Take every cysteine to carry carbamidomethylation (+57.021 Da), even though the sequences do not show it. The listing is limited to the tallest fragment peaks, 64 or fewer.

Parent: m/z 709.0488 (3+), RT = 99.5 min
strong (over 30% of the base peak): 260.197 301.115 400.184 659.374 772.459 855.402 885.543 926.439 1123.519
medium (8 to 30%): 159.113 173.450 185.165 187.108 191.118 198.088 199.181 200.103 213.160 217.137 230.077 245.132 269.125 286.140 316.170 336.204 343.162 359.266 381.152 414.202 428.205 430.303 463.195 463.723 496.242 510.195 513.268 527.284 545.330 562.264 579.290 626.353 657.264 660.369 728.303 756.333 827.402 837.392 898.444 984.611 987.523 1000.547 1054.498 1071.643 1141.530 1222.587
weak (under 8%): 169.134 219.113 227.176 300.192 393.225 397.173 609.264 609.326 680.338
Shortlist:
* VVHGGEEFAQSVLINDAVLK [almost certain]
PTMs: none
Molecular formula: C95H153N25O30
Theoretical neutral mass: 2124.1215 Da
Explained intensity: 77%
Backbone bonds with an ion: 14 of 19
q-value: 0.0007
From protein: Acetate kinase (ackA, Q8RED7)
Interpreted peaks: [(855.40, "b8"), (885.54, "y8"), (926.44, "b9"), (772.46, "y7"), (659.37, "y6"), (1123.52, "b11-H2O"), (301.12, "internal-NDA"), (260.20, "y2"), (400.18, "internal-NDAV"), (414.20, "internal-INDA"), (336.20, "b3"), (1071.64, "y10"), (430.30, "y4"), (562.26, "b11-H2O 2+"), (579.29, "b6"), (827.40, "a8"), (1054.50, "b10"), (545.33, "y5"), (359.27, "y3"), (199.18, "internal-LI-CO"), (984.61, "y9"), (1141.53, "b11"), (343.16, "internal-IND"), (200.10, "internal-AQ"), (428.21, "b8 2+"), (286.14, "internal-DAV"), (463.72, "b9 2+"), (185.17, "internal-VL-CO"), (230.08, "internal-ND"), (159.11, "internal-SV-CO"), (187.11, "internal-SV"), (381.15, "internal-HGGE"), (898.44, "a9"), (191.12, "internal-FA-CO"), (1222.59, "b12-H2O"), (837.39, "b8-H2O"), (213.16, "internal-VL"), (219.11, "internal-FA"), (393.23, "b4"), (300.19, "internal-SVL"), (227.18, "internal-LI")]

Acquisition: The specimen is from Fusobacterium nucleatum subsp. nucleatum ATCC 23726. Sample conditions: strain: ATCC 23726; material: cells; genome: NZ_CP028109.1. Digested with trypsin. Recorded with HCD fragmentation (instrument: Orbitrap Fusion).